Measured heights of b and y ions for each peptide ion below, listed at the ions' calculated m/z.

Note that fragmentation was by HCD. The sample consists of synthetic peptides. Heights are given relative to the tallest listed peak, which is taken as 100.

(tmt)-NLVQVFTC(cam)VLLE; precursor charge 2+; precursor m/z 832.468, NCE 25
mz=148.060, ab=15, ann=y1
mz=261.145, ab=66, ann=y2
mz=374.229, ab=18, ann=y3
mz=457.297, ab=7, ann=b2
mz=473.297, ab=7, ann=y4
mz=556.366, ab=30, ann=b3
mz=633.328, ab=7, ann=y5
mz=684.424, ab=38, ann=b4
mz=734.375, ab=8, ann=y6
mz=783.493, ab=100, ann=b5
mz=930.561, ab=75, ann=b6
mz=1031.609, ab=48, ann=b7
mz=1191.639, ab=38, ann=b8
mz=1290.708, ab=69, ann=b9
mz=1403.792, ab=46, ann=b10

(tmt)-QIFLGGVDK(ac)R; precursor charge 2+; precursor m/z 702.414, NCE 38
mz=175.119, ab=14, ann=y1
mz=345.224, ab=100, ann=y2
mz=358.229, ab=43, ann=b1
mz=460.251, ab=2, ann=y3
mz=471.313, ab=20, ann=b2
mz=616.341, ab=1, ann=y5
mz=618.381, ab=16, ann=b3
mz=673.363, ab=6, ann=y6
mz=731.465, ab=7, ann=b4
mz=786.447, ab=4, ann=y7
mz=788.487, ab=4, ann=b5
mz=845.508, ab=6, ann=b6
mz=933.515, ab=7, ann=y8
mz=944.577, ab=2, ann=b7
mz=1046.599, ab=6, ann=y9
mz=1059.604, ab=10, ann=b8

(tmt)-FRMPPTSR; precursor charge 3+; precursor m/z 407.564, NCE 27
mz=175.119, ab=29, ann=y1
mz=230.629, ab=3, ann=y4++
mz=262.151, ab=4, ann=y2
mz=267.173, ab=100, ann=b2++
mz=279.156, ab=34, ann=y5++
mz=332.694, ab=36, ann=b3++
mz=344.676, ab=2, ann=y6++
mz=363.199, ab=8, ann=y3
mz=377.239, ab=6, ann=b1
mz=381.220, ab=6, ann=b4++
mz=429.747, ab=4, ann=b5++
mz=460.251, ab=53, ann=y4
mz=480.270, ab=21, ann=b6++
mz=523.786, ab=27, ann=b7++
mz=557.304, ab=73, ann=y5
mz=688.345, ab=15, ann=y6

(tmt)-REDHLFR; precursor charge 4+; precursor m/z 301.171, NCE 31
mz=175.119, ab=28, ann=y1
mz=193.639, ab=7, ann=b1++
mz=256.471, ab=2, ann=b4+++
mz=258.161, ab=9, ann=b2++
mz=286.669, ab=2, ann=y4++
mz=315.674, ab=100, ann=b3++
mz=322.187, ab=62, ann=y2
mz=384.204, ab=4, ann=b4++
mz=386.271, ab=2, ann=b1
mz=435.271, ab=22, ann=y3
mz=630.341, ab=6, ann=b3

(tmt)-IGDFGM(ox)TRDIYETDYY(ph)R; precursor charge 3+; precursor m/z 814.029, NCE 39
mz=175.119, ab=75, ann=y1
mz=343.254, ab=37, ann=b1
mz=400.276, ab=21, ann=b2
mz=418.149, ab=11, ann=y2
mz=515.303, ab=93, ann=b3
mz=581.212, ab=100, ann=y3
mz=662.371, ab=11, ann=b4
mz=676.348, ab=3, ann=b10++
mz=696.239, ab=10, ann=y4
mz=719.393, ab=24, ann=b5
mz=737.306, ab=21, ann=y10++
mz=787.830, ab=7, ann=y11++
mz=797.287, ab=26, ann=y5
mz=926.329, ab=7, ann=y6
mz=930.438, ab=5, ann=b14++
mz=1089.392, ab=16, ann=y7
mz=1202.477, ab=8, ann=y8
mz=1317.504, ab=5, ann=y9

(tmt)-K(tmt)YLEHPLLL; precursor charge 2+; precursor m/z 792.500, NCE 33
mz=245.186, ab=6, ann=y2
mz=358.270, ab=1, ann=y3
mz=455.323, ab=21, ann=y4
mz=496.813, ab=20, ann=b4++
mz=565.342, ab=100, ann=b5++
mz=587.428, ab=5, ann=b1
mz=592.382, ab=4, ann=y5
mz=613.869, ab=36, ann=b6++
mz=670.411, ab=92, ann=b7++
mz=726.953, ab=54, ann=b8++
mz=750.491, ab=3, ann=b2
mz=863.576, ab=4, ann=b3
mz=992.618, ab=22, ann=b4
mz=1129.677, ab=29, ann=b5